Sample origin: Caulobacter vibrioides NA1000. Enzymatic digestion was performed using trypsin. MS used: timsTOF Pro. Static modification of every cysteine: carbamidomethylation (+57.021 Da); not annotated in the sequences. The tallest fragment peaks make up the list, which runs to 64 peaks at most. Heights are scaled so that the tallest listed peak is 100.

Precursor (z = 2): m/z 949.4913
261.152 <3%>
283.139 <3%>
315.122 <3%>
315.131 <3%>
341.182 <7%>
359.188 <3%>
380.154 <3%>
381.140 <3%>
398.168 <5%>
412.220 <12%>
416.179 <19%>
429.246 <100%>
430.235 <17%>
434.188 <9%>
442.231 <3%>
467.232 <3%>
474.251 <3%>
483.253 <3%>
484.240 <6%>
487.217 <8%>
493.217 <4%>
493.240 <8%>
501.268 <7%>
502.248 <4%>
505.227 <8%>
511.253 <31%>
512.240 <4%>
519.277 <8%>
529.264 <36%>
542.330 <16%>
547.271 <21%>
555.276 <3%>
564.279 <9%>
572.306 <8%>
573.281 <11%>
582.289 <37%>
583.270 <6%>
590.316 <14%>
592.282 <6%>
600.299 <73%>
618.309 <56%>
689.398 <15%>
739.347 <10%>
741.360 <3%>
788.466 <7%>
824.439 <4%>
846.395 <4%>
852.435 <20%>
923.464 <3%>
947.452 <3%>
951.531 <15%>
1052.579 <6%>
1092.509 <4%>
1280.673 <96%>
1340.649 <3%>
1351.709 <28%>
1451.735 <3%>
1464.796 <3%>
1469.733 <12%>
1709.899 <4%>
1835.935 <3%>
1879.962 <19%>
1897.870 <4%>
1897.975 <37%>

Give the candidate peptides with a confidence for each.
STSGTLAPMTYVFIPANK [99%]

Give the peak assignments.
[(261.152, "y2"), (283.139, "int PAN"), (315.131, "b4-H2O"), (412.220, "y4-NH3"), (416.179, "b5-H2O"), (429.246, "y4"), (434.188, "b5"), (511.253, "int TYVF"), (519.277, "a6"), (529.264, "b6-H2O"), (542.330, "y5"), (547.271, "b6"), (590.316, "a7"), (592.282, "int PMTYV"), (600.299, "b7-H2O"), (618.309, "b7"), (689.398, "y6"), (739.347, "int PMTYVF"), (788.466, "y7"), (846.395, "b9"), (947.452, "b10"), (951.531, "y8"), (1052.579, "y9"), (1092.509, "b11-H2O"), (1280.673, "y11"), (1351.709, "y12"), (1451.735, "b14-H2O"), (1464.796, "y13"), (1469.733, "b14"), (1709.899, "y16"), (1897.975, "parent")]

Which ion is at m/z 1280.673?
That's y11 at m/z 1280.673, in other words the last 11 residues (PMTYVFIPANK), charge 1+.